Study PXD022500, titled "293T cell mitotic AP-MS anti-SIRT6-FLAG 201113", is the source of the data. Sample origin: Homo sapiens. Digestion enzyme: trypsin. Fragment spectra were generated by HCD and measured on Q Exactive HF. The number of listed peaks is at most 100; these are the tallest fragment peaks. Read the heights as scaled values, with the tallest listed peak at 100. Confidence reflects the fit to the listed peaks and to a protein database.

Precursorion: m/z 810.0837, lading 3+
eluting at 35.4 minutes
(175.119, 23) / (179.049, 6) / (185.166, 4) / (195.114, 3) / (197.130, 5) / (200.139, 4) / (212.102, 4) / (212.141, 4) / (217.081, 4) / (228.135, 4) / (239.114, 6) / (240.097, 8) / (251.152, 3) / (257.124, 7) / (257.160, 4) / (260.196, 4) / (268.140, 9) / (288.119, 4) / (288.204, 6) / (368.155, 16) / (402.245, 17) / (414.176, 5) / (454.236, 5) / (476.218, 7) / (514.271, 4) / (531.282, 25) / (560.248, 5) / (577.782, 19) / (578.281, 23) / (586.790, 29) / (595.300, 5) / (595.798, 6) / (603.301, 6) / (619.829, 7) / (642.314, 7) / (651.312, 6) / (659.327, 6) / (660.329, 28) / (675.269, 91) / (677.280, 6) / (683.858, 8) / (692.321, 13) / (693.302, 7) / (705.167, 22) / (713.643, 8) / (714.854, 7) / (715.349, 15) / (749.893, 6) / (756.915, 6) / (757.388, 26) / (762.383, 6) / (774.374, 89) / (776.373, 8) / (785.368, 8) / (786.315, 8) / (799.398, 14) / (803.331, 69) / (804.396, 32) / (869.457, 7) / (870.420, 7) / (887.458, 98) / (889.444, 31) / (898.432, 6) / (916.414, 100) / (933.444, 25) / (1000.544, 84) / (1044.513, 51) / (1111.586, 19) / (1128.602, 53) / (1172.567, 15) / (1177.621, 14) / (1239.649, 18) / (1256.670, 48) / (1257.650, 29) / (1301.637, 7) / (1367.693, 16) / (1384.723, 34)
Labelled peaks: 175.119: y1; 200.139: int(LN-CO); 228.135: int(LN); 257.124: int(QQ); 257.160: int(KQ); 268.140: b2; 288.204: y2; 402.245: y3; 414.176: b3-NH3; 514.271: y4-NH3; 531.282: y4; 560.248: b4; 577.782: b9-H2O++; 578.281: b9-NH3++; 586.790: b9++; 619.829: y10-H2O++; 642.314: y5-H2O; 660.329: y5; 675.269: b5; 683.858: y11-H2O++; 714.854: b11++; 756.915: y12++; 762.383: b12-H2O++; 774.374: y6; 786.315: b6-NH3; 803.331: b6; 804.396: prec-NH3+++; 869.457: y7-H2O; 870.420: y7-NH3; 887.458: y7; 916.414: b7; 1000.544: y8; 1044.513: b8; 1111.586: y9-NH3; 1128.602: y9; 1172.567: b9; 1239.649: y10-NH3; 1256.670: y10; 1367.693: y11-NH3; 1384.723: y11
Sequences that fit:
1. [-17.0265]-QRYEDQLKQQQLLNEENLR	99%
Mods: cyclisation to pyroglutamate on the N-terminus
Mass error: +6.2 ppm
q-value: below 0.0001